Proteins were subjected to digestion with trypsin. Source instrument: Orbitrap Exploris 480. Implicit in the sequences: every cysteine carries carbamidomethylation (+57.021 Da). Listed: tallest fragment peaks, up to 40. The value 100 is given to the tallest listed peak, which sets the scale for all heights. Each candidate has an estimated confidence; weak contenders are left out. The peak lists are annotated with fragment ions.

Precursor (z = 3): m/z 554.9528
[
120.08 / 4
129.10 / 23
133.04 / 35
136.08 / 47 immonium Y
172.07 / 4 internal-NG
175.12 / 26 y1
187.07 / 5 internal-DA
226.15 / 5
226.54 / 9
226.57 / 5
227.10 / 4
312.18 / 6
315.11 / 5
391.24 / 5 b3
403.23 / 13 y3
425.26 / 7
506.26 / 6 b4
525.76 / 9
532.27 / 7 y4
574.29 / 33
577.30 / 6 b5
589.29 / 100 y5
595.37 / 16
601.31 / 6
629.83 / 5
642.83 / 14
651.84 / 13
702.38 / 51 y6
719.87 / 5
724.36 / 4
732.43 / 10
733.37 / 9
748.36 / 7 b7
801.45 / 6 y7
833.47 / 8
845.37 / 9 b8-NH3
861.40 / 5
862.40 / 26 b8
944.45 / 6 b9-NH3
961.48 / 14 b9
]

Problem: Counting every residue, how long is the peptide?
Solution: It contains 15 residues.

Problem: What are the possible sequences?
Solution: KVYDANGNVIGEVER (prob. 99%)

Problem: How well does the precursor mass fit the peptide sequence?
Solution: The computed m/z is 554.9530; the error is therefore -0.4 ppm.

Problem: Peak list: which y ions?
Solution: y1, y3, y4, y5, y6 and y7.

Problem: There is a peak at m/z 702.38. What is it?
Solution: m/z 702.38 is due to y6, that is, the last 6 residues (IGEVER), charge 1+.